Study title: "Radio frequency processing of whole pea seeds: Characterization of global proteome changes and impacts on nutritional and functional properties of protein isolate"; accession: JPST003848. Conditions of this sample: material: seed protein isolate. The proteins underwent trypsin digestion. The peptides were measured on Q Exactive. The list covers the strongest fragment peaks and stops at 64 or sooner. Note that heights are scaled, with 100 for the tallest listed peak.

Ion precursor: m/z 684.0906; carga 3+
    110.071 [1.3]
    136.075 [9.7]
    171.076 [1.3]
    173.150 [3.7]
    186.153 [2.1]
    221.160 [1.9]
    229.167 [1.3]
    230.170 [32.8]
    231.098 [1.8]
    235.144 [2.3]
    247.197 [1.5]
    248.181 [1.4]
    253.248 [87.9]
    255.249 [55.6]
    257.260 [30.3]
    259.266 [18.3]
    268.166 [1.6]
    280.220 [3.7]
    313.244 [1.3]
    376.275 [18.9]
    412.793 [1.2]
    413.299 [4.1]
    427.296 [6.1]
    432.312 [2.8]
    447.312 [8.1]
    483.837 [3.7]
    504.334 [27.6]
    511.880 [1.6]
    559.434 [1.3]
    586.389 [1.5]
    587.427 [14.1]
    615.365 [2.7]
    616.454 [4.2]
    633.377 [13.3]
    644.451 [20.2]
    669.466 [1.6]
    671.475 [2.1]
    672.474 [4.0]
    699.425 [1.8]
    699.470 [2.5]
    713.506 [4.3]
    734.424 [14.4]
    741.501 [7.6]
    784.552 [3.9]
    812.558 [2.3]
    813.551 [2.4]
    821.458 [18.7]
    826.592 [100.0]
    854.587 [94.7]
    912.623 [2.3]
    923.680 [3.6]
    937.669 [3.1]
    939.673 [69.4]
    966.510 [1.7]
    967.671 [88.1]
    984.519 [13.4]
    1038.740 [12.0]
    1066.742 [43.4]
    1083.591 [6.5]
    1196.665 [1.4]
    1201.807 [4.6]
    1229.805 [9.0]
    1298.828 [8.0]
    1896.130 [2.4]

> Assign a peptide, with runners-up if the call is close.
(tmt)-K(tmt)GPLIVYSTEGAK(tmt) (99%)

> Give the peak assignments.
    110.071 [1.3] none
    136.075 [9.7] immonium Y
    171.076 [1.3] none
    173.150 [3.7] none
    186.153 [2.1] none
    221.160 [1.9] none
    229.167 [1.3] none
    230.170 [32.8] tag ion
    231.098 [1.8] TE internal
    235.144 [2.3] none
    247.197 [1.5] none
    248.181 [1.4] none
    253.248 [87.9] none
    255.249 [55.6] none
    257.260 [30.3] none
    259.266 [18.3] none
    268.166 [1.6] GPL internal
    280.220 [3.7] none
    313.244 [1.3] none
    376.275 [18.9] y1
    412.793 [1.2] none
    413.299 [4.1] none
    427.296 [6.1] none
    432.312 [2.8] none
    447.312 [8.1] y2
    483.837 [3.7] none
    504.334 [27.6] y3
    511.880 [1.6] none
    559.434 [1.3] a1
    586.389 [1.5] none
    587.427 [14.1] b1
    615.365 [2.7] y4-H2O
    616.454 [4.2] a2
    633.377 [13.3] y4
    644.451 [20.2] b2
    669.466 [1.6] none
    671.475 [2.1] none
    672.474 [4.0] none
    699.425 [1.8] none
    699.470 [2.5] none
    713.506 [4.3] a3
    734.424 [14.4] y5
    741.501 [7.6] b3
    784.552 [3.9] none
    812.558 [2.3] none
    813.551 [2.4] none
    821.458 [18.7] y6
    826.592 [100.0] a4
    854.587 [94.7] b4
    912.623 [2.3] none
    923.680 [3.6] none
    937.669 [3.1] none
    939.673 [69.4] a5
    966.510 [1.7] y7-H2O
    967.671 [88.1] b5
    984.519 [13.4] y7
    1038.740 [12.0] a6
    1066.742 [43.4] b6
    1083.591 [6.5] y8
    1196.665 [1.4] y9
    1201.807 [4.6] a7
    1229.805 [9.0] b7
    1298.828 [8.0] b8-H2O
    1896.130 [2.4] none

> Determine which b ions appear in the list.
b1, b2, b3, b4, b5, b6 and b7.

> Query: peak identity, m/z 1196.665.
That peak, m/z 1196.665, is y9: the last 9 residues (IVYSTEGAK), charge 1+.

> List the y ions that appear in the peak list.
y1, y2, y3, y4, y5, y6, y7, y8 and y9.

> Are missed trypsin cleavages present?
1, located after K1.